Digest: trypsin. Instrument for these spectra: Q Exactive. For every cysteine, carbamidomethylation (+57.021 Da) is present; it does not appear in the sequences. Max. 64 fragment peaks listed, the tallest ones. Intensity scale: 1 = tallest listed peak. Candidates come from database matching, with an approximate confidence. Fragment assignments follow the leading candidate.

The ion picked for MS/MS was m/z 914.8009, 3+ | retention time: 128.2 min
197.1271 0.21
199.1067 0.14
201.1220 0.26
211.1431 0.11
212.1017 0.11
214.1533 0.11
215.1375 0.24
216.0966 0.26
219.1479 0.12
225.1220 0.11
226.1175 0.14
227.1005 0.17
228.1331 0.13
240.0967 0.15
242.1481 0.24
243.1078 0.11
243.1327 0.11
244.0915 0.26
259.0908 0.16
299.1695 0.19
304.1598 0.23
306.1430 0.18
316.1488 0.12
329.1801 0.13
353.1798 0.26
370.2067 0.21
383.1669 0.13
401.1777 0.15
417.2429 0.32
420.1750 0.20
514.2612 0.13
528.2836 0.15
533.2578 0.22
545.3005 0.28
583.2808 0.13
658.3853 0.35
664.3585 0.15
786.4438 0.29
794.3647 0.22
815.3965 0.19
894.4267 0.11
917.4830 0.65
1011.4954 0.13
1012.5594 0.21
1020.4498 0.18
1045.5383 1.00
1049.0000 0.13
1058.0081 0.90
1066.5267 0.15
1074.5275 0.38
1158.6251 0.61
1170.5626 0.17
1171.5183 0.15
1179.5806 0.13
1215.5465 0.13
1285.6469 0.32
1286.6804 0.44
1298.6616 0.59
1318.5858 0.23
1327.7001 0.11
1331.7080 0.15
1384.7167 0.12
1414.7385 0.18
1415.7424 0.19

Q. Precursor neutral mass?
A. 2741.381 Da. Working: subtract the proton mass 1.00728 from the m/z, then multiply by 3.

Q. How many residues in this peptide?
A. 26 residues in total.

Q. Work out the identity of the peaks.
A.
304.1598  y2
417.2429  y3
545.3005  y4
658.3853  y5
786.4438  y6
917.4830  y7
1045.5383  y8
1158.6251  y9
1286.6804  y10
1414.7385  y11
216.0966  b3
401.1777  b5
514.2612  b6
1215.5465  b14
383.1669  b5-H2O
583.2808  b7-H2O
243.1078  internal GGQ
299.1695  internal GQL
329.1801  internal QLS
370.2067  internal QLQ
1415.7424  y11 isotope

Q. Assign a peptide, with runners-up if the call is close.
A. SAGGQLSSGPSASQLQQLQMQLQLER
Est. probability: 99%
Competing matches: none

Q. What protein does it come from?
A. RING-type E3 ubiquitin transferase (KCMF1, A0A671XPS7), residues 214 to 239.

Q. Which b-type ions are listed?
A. b3, b5, b6 and b14.

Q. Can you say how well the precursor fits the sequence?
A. Error +1.5 ppm vs. calculated m/z 914.7995.

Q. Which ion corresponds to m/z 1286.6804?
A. Identity of m/z 1286.6804: y10 - the last 10 residues (QLQMQLQLER), charge 1+.